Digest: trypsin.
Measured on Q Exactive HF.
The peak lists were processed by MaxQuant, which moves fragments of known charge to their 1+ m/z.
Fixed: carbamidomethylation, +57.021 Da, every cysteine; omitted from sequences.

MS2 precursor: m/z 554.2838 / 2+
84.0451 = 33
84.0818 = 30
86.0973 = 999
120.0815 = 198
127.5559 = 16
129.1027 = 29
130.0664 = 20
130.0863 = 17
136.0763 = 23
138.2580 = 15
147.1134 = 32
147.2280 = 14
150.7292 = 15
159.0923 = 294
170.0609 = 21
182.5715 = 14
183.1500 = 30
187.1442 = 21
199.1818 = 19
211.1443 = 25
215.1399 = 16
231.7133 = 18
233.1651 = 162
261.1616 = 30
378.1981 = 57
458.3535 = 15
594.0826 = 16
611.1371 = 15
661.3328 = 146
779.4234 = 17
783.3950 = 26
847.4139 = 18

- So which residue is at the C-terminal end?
  Lysine (K).

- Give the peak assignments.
  147.1134 → y1 +K
378.1981 → y4 +GSS
661.3328 → y6 +PW
847.4139 → y7 +W
261.1616 → b2 +IF
129.1027 → y1-H2O
130.0863 → y1-NH3
233.1651 → a2
84.0818 → K-NH3 immonium
86.0973 → L/I immonium
120.0815 → F immonium
159.0923 → W immonium

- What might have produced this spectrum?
  IFWPWGSSK - 95%

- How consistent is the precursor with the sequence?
  The calculated m/z comes out at 554.2847, for an error of -1.7 ppm.

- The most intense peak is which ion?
  The ion at m/z 86.0973 is L/I immonium, corresponding to the immonium ion of leucine or isoleucine.